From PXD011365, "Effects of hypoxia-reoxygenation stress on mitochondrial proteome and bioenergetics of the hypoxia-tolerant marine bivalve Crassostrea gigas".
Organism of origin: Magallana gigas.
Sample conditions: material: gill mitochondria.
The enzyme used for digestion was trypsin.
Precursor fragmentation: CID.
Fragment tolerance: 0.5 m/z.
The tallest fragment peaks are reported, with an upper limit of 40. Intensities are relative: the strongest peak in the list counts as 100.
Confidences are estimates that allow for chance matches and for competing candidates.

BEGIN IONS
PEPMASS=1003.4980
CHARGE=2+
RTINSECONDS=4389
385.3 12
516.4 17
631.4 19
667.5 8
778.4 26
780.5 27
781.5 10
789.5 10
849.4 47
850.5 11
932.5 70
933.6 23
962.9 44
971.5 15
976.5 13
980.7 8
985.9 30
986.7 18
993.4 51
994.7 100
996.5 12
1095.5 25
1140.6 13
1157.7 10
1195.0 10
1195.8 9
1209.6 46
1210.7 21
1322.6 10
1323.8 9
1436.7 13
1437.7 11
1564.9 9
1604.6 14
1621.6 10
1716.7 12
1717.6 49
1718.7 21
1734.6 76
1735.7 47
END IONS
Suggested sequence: QLAEQNLNVFAM(+15.99)DMIPR - almost certain, 99%
Mods: oxidation on M12
Molecular formula: C86H140N24O27S2
Monoisotopic mass: 2004.9761 Da
Share of listed intensity explained: 60%
Bonds covered: 12 of 16
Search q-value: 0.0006
Neutral mass: 2004.981 Da
Labelled peaks: y_3 (385.3); y_4 (516.4); y_5 (631.4); b_6-NH3 (667.5); y_6 (778.4); b_7-NH3 (780.5); b_7-NH3 isotope (781.5); y_7 (849.4); y_7 isotope (850.5); p-H2O 2+ (994.7); y_8 (996.5); y_9 (1095.5); b_10-NH3 (1140.6); b_10 (1157.7); y_10 (1209.6); y_11 (1322.6); y_11 isotope (1323.8); y_12 (1436.7); y_12 isotope (1437.7); y_13 (1564.9); b_14-NH3 (1604.6); b_14 (1621.6); b_15-H2O (1716.7); b_15 (1734.6); b_15 isotope (1735.7)